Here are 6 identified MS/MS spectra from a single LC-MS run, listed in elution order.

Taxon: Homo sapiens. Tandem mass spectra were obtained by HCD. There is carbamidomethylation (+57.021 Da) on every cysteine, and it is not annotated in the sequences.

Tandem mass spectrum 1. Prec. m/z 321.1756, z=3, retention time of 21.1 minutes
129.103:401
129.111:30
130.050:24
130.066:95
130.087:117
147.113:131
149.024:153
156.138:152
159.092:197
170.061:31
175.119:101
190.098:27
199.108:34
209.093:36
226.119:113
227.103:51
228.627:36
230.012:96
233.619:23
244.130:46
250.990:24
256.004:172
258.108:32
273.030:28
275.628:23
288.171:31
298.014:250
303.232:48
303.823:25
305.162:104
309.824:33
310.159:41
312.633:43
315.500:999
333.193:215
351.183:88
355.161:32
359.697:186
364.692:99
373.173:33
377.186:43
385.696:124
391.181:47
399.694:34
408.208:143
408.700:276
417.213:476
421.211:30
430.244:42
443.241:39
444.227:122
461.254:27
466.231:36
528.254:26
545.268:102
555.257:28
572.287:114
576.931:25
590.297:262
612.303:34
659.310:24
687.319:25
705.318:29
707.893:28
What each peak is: 147.11 = y1+ +K | 333.19 = y2+ +W | 461.25 = y3+ +Q | 590.30 = y4+ +E | 359.70 = y5++ +K | 417.21 = y6++ +D | 244.13 = b2+ +KD | 408.21 = b6++ | 129.10 = y1-H2O+ | 130.09 = y1-NH3+ | 443.24 = y3-H2O+ | 444.23 = y3-NH3+ | 572.29 = y4-H2O+ | 351.18 = y5-NH3++ | 408.70 = y6-NH3++ | 226.12 = b2-H2O+ | 227.10 = b2-NH3+ | 612.30 = b5-NH3+ | 399.69 = b6-NH3++ | 315.50 = precursor-NH3+++ | 258.11 = internal EQ | 355.16 = internal DKE-H2O | 373.17 = internal DKE | 159.09 = W immonium
Ranking:
* KDKEQWK (99%)

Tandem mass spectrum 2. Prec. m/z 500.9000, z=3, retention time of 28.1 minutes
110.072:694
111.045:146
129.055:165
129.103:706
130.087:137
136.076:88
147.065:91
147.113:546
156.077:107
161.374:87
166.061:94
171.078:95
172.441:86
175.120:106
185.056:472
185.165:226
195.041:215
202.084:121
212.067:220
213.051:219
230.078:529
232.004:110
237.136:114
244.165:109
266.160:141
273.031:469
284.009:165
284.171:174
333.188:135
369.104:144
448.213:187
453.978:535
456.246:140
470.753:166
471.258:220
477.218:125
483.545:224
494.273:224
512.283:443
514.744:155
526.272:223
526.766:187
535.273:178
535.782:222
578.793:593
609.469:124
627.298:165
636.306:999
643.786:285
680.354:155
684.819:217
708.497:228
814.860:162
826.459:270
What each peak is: 147.11 = y1+ +K | 284.17 = y2+ +H | 512.28 = y4+ +EV | 826.46 = y6+ +WK | 470.75 = y7++ +N | 535.27 = y8++ +E | 578.79 = y9++ +S | 636.31 = y10++ +D | 230.08 = b2+ +DN | 129.10 = y1-H2O+ | 130.09 = y1-NH3+ | 266.16 = y2-H2O+ | 494.27 = y4-H2O+ | 526.27 = y8-H2O++ | 526.77 = y8-NH3++ | 627.30 = y10-H2O++ | 684.82 = y11-NH3++ | 212.07 = b2-H2O+ | 213.05 = b2-NH3+ | 202.08 = a2+ | 237.14 = internal VH | 110.07 = H immonium
Ranking:
* DNDSENWKEVHK (90%)

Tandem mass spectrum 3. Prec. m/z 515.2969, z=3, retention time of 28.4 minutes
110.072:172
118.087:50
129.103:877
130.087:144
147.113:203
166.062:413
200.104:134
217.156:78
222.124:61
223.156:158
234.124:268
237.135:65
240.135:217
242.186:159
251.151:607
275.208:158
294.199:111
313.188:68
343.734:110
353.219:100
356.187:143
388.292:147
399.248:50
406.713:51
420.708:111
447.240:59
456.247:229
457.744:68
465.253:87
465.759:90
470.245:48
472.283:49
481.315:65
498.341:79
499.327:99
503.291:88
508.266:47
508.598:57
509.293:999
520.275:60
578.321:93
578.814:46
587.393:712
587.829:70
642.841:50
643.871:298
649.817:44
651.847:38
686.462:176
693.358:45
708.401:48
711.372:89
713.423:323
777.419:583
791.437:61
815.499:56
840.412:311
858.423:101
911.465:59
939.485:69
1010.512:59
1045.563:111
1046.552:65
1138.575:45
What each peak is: 147.11 = y1+ +K | 275.21 = y2+ +K | 388.29 = y3+ +L | 587.39 = y5+ +AQ | 294.20 = y5++ | 686.46 = y6+ +V | 343.73 = y6++ | 815.50 = y7+ +E | 1045.56 = y9+ +DD | 643.87 = y11++ +LK | 472.28 = y12+++ +K | 499.33 = b4+ | 858.42 = b7+ +DDE | 129.10 = y1-H2O+ | 130.09 = y1-NH3+ | 498.34 = y4-H2O+ | 399.25 = y7-H2O++ | 578.32 = y10-H2O++ | 578.81 = y10-NH3++ | 240.14 = b2-H2O+ | 353.22 = b3-H2O+ | 481.32 = b4-H2O+ | 711.37 = b6-H2O+ | 356.19 = b6-H2O++ | 840.41 = b7-H2O+ | 420.71 = b7-H2O++ | 939.49 = b8-H2O+ | 470.25 = b8-H2O++ | 1010.51 = b9-H2O+ | 1138.58 = b10-H2O+ | 509.29 = precursor-H2O+++ | 200.10 = internal AQ | 242.19 = internal KL | 313.19 = internal AQL
Ranking:
* Q[Deamidated]KLKDDEVAQLKK (99%)

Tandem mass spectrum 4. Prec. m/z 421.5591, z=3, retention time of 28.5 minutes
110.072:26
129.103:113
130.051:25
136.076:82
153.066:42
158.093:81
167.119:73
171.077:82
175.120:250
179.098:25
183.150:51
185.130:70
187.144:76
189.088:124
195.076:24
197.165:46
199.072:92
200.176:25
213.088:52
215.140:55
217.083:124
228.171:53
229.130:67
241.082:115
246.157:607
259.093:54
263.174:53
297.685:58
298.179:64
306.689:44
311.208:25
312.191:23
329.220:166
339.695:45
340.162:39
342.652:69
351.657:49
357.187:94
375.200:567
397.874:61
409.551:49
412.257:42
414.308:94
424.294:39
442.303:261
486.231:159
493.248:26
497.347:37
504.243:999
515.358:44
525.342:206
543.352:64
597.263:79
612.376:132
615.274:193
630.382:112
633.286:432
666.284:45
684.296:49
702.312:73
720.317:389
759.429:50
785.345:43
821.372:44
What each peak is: 175.12 = y1+ +R | 246.16 = y2+ +A | 375.20 = y3+ +E | 504.24 = y4+ +E | 633.29 = y5+ +E | 720.32 = y6+ +S | 821.37 = y7+ +T | 228.17 = b2+ +KV | 329.22 = b3+ +T | 442.30 = b4+ +L | 543.35 = b5+ +T | 630.38 = b6+ +S | 759.43 = b7+ +E | 158.09 = y1-NH3+ | 229.13 = y2-NH3+ | 357.19 = y3-H2O+ | 179.10 = y3-H2O++ | 486.23 = y4-H2O+ | 615.27 = y5-H2O+ | 702.31 = y6-H2O+ | 351.66 = y6-H2O++ | 311.21 = b3-H2O+ | 312.19 = b3-NH3+ | 424.29 = b4-H2O+ | 525.34 = b5-H2O+ | 263.17 = b5-H2O++ | 612.38 = b6-H2O+ | 306.69 = b6-H2O++ | 200.18 = a2+ | 414.31 = a4+ | 515.36 = a5+ | 171.08 = internal TS-H2O | 187.14 = internal TL-CO | 189.09 = internal TS | 199.07 = internal SE-H2O | 215.14 = internal TL | 217.08 = internal SE | 241.08 = internal EE-H2O | 259.09 = internal EE
Ranking:
* KVTLTSEEEAR (99%)

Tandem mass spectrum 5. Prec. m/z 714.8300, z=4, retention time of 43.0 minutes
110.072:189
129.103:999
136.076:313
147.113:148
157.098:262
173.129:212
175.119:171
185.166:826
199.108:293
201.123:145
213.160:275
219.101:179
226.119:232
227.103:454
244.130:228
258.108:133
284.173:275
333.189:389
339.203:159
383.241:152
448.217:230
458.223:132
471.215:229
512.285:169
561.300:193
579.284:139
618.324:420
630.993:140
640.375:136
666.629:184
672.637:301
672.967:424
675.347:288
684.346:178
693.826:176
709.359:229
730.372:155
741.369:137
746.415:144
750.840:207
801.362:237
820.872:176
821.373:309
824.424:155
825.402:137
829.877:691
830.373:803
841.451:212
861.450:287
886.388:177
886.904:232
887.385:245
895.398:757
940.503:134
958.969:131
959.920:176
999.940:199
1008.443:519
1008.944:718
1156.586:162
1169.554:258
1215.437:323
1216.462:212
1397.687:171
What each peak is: 147.11 = y1+ +K | 284.17 = y2+ +H | 383.24 = y3+ +V | 512.29 = y4+ +E | 640.38 = y5+ +K | 940.50 = y7+ +NW | 1156.59 = y9+ +SE | 750.84 = y12++ +DND | 801.36 = y13++ +T | 829.88 = y14++ +G | 895.40 = y15++ +M | 959.92 = y16++ +E | 1008.44 = y17++ +P | 672.64 = y17+++ | 157.10 = b2+ +GV | 244.13 = b3+ +S | 841.45 = b8+ | 820.87 = y14-H2O++ | 886.39 = y15-H2O++ | 999.94 = y17-NH3++ | 226.12 = b3-H2O+ | 339.20 = b4-H2O+ | 824.42 = b8-NH3+ | 129.10 = a2+ | 173.13 = internal SL-CO | 199.11 = internal PE-CO | 201.12 = internal SL | 227.10 = internal PE | 258.11 = internal QE | 458.22 = internal SLQE | 110.07 = H immonium | 672.97 = y17+++ 13C | 821.37 = y14-H2O++ 13C | 830.37 = y14++ 13C | 1008.94 = y17++ 13C
Ranking:
* GVSLQELNPEMGTDNDSENWKEVHK (90%)

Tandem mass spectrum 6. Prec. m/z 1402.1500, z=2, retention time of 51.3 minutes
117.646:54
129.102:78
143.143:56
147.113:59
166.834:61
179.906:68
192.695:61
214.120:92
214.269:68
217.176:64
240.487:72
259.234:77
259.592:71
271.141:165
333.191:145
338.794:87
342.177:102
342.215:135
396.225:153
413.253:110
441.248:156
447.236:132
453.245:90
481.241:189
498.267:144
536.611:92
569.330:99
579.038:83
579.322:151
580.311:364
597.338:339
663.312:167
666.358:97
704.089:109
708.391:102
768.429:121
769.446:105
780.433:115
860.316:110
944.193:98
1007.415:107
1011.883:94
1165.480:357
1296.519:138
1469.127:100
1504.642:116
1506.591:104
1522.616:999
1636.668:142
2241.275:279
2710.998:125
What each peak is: 147.11 = y1+ +K | 333.19 = y2+ +W | 447.24 = y3+ +N | 663.31 = y5+ +SE | 1007.42 = y8+ +DND | 1165.48 = y10+ +GT | 1296.52 = y11+ +M | 1522.62 = y13+ +PE | 1636.67 = y14+ +N | 271.14 = b3+ +GVN | 441.25 = b5+ +VA | 498.27 = b6+ +G | 597.34 = b7+ +V | 481.24 = b6-NH3+ | 579.32 = b7-H2O+ | 580.31 = b7-NH3+ | 666.36 = b8-H2O+ | 780.43 = b9-NH3+ | 129.10 = a2+ | 413.25 = a5+ | 214.12 = internal VN | 342.18 = internal NVAG
Ranking:
* GVNVAGVSLQELNPEMGTDNDSENWK (98%)